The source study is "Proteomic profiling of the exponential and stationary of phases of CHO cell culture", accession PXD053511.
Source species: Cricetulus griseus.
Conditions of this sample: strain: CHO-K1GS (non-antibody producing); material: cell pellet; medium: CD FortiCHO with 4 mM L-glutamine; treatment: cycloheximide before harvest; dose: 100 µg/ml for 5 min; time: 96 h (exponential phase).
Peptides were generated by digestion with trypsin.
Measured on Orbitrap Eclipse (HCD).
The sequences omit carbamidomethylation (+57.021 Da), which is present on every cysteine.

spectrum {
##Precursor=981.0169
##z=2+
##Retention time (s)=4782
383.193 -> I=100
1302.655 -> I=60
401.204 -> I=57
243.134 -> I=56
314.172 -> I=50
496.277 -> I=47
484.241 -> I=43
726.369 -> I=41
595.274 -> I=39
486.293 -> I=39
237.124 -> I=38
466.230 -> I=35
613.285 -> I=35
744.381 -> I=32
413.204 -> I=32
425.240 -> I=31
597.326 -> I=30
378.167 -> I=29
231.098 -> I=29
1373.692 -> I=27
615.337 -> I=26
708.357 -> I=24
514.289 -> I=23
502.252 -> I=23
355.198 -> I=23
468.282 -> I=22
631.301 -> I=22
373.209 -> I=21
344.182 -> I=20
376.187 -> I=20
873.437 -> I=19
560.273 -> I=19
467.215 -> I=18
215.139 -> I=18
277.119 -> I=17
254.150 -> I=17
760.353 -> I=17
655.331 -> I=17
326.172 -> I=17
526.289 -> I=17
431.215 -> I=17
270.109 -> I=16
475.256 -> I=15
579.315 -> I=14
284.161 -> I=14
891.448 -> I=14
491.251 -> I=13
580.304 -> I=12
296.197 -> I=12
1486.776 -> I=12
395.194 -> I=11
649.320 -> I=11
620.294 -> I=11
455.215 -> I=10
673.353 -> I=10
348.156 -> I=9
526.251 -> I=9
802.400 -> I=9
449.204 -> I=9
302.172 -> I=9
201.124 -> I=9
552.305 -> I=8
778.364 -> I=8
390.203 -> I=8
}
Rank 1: EFVVIAPAAQSDAVLSESK
Confidence: 0.70
Other candidates: anything else, probability 0.30
Fragment assignments:
* 1302.66 = y13
* 1373.69 = y14
* 376.19 = b3
* 277.12 = b2
* 475.26 = b4
* 1486.78 = y15